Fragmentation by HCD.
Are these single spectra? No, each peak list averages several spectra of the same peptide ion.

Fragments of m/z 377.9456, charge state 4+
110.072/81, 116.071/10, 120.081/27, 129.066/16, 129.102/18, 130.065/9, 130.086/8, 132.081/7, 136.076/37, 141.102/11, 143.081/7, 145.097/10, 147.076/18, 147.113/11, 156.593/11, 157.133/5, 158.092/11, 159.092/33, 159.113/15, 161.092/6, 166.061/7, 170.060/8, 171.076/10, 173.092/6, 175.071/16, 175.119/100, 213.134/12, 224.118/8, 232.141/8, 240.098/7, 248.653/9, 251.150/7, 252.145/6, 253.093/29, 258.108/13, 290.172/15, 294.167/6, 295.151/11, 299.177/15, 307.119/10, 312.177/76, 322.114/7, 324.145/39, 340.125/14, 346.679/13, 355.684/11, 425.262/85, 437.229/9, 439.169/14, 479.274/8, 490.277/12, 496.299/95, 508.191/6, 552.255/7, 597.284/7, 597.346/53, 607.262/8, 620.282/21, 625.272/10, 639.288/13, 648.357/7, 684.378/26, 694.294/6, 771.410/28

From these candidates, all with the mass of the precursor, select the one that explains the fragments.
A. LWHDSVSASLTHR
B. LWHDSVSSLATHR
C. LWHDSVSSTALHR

Selected: C, LWHDSVSSTALHR. Count the b and y ions that match: 9 for A, 11 for B and 14 for C.

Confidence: secure, 99%
Fragment matches:
* 110.07 = imm H
* 145.10 = internal TA-CO
* 147.08 = internal SS-CO
* 156.59 = y2++
* 158.09 = y1-NH3
* 159.09 = imm W
* 173.09 = internal TA
* 175.07 = internal SS
* 175.12 = y1
* 213.13 = y3++
* 248.65 = y4++
* 251.15 = internal LH
* 253.09 = internal HD
* 290.17 = y5-H2O++
* 294.17 = y2-H2O
* 295.15 = y2-NH3
* 299.18 = y5++
* 312.18 = y2
* 322.11 = internal HDS-H2O
* 324.15 = internal WH
* 340.13 = internal HDS
* 425.26 = y3
* 437.23 = b3
* 439.17 = internal WHD
* 496.30 = y4
* 552.26 = b4
* 597.35 = y5
* 639.29 = b5
* 684.38 = y6
* 771.41 = y7